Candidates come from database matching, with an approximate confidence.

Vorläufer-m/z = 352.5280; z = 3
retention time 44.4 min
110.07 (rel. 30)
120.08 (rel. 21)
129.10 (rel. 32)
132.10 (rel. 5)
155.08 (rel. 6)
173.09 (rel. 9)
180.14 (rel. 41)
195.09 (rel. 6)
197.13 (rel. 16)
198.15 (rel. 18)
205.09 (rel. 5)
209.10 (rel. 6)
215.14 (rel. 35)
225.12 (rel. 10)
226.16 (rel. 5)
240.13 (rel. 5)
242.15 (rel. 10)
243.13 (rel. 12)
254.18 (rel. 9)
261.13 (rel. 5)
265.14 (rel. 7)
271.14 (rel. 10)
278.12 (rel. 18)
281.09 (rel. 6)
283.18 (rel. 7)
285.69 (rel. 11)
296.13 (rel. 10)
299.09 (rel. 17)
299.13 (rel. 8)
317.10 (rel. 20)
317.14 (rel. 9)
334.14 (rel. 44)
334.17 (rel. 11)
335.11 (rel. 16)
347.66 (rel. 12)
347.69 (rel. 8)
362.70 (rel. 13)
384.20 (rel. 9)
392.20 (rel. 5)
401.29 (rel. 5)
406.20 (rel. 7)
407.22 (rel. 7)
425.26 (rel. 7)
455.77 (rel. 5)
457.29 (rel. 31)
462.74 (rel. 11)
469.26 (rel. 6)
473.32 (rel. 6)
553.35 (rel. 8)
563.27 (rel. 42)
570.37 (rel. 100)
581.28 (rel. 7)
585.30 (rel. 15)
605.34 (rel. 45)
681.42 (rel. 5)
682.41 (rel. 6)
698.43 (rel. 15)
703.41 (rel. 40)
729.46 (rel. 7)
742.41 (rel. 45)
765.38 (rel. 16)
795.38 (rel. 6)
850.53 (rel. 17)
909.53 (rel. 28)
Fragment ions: 110.07 imm. H; 132.10 y1; 215.14 a2; 225.12 b2-18; 243.13 b2; 347.69 b6^2+; 362.70 y6-18^2+; 407.22 y7^2+; 462.74 b8^2+; 605.34 y5; 742.41 y6
Proposed peptides: {"IEAHSRMVI": "near certain"}
Mods: none; Formula: C45H78N14O13S; Theoretical neutral mass: 1054.5593 Da; Precursor error: +2.7 ppm; Backbone bonds with an ion: 5 of 8; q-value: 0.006; Precursor neutral mass: 1054.562 Da

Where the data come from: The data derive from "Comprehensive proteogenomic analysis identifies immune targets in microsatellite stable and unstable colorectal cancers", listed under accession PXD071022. In terms of species, the sample is from Homo sapiens. No protease digestion was performed before the peptides were measured. The data come from Orbitrap Ascend.